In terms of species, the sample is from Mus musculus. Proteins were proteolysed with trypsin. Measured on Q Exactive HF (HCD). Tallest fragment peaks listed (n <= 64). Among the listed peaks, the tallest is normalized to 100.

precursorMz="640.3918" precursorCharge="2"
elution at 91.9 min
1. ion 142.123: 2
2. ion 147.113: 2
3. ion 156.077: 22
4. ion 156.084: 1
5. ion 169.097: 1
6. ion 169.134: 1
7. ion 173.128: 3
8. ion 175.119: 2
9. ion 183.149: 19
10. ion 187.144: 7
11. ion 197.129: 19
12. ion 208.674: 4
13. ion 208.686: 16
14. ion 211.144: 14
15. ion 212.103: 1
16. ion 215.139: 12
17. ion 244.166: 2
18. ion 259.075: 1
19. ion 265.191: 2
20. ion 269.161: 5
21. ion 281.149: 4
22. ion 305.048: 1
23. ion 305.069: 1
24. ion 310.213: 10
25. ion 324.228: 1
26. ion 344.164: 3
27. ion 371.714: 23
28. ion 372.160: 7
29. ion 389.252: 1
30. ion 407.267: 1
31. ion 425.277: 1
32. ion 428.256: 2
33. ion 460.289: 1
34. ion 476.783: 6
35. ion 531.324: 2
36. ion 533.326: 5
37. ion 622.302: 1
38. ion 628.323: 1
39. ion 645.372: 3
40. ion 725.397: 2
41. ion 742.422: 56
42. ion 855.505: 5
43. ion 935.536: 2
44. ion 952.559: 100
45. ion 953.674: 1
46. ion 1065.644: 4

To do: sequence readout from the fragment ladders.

The precursor at m/z 640.3918 with charge 2+ has a neutral mass of 1278.769 Da.

y ladder (C-terminus first), start = water + proton (19.018):
y1 175.119: +156.101 = R
y3 389.252: +214.133 = possibly L/I + T (order not shown)
y4 460.289: +71.037 = A
y5 531.324: +71.035 = A
y6 645.372: +114.048 = N
y7 742.422: +97.050 = P
y8 855.505: +113.083 = L/I
y9 952.559: +97.054 = P
y10 1065.644: +113.085 = L/I
End of the y ladder to MH+: 214.13 = possibly L/I + T (order not shown)

b ladder as read from the N-terminus, with a proton (1.007) as the base:
b2 215.139: +214.132 = possibly L/I + T (order not shown)
b4 425.277: +210.138 = possibly L/I + P (order not shown)

Putting the steps together: (214.132 Da)LPLPNAA(214.133 Da)R. This is not a full sequence. L stands for leucine or isoleucine, which have the same mass.

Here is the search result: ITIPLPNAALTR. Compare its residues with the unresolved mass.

214.132 Da is IT, whose residues add up to 214.132.
214.133 Da is LT, whose residues add up to 214.132.
Total: 1278.766 Da calculated, 1278.769 Da from the precursor.

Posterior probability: 99%
Identified fragments: 175.119 is y1 | 183.149 is int IP-CO | 187.144 is a2 | 197.129 is b2-H2O | 211.144 is int IP | 212.103 is int PN | 215.139 is b2 | 310.213 is b3-H2O | 324.228 is int IPL | 371.714 is y7++ | 389.252 is y3 | 407.267 is b4-H2O | 425.277 is b4 | 428.256 is y8++ | 460.289 is y4 | 476.783 is y9++ | 531.324 is y5 | 533.326 is y10++ | 645.372 is y6 | 725.397 is y7-NH3 | 742.422 is y7 | 855.505 is y8 | 935.536 is y9-NH3 | 952.559 is y9 | 1065.644 is y10